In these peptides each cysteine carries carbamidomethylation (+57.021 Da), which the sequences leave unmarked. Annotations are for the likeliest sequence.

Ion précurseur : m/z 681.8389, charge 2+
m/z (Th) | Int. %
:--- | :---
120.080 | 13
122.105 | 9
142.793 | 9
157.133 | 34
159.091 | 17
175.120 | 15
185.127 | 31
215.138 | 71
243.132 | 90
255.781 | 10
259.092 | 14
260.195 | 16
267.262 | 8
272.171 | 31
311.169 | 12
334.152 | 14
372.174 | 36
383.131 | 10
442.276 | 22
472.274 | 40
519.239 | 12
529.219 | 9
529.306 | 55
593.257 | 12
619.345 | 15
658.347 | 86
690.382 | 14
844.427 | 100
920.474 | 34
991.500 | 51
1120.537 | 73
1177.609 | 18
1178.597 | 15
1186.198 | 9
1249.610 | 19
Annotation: y1 +R (175.12), y2 +P (272.17), y4 +GL (442.28), y5 +S (529.31), y6 +E (658.35), y7 +W (844.43), y8 +F (991.50), y9 +E (1120.54), b2 +LE (243.13), b3 +E (372.17), b4 +F (519.24), a2 (215.14), EE internal (259.09), FW internal (334.15), F immonium (120.08), W immonium (159.09)
Peptide matches:
  LEEFWESGLPR [99%]
PTMs: none; Matched intensity: 68%; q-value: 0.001; Protein match: Nuclear exosome regulator NRDE2 (nrde-2, G5EG51); Location: 561-571; Precursor neutral mass: 1361.663 Da; Stretches of unproven order: L1-E2, G8-L9

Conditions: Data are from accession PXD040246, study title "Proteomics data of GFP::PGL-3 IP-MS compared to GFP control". In terms of species, the sample is from Caenorhabditis elegans. The sample: material: embryos; treatment: heat stress (26 °C); extract: GFP-Trap immunoprecipitation. Peptides were produced with trypsin as the protease. How were the spectra acquired? On Orbitrap Exploris 480, using HCD.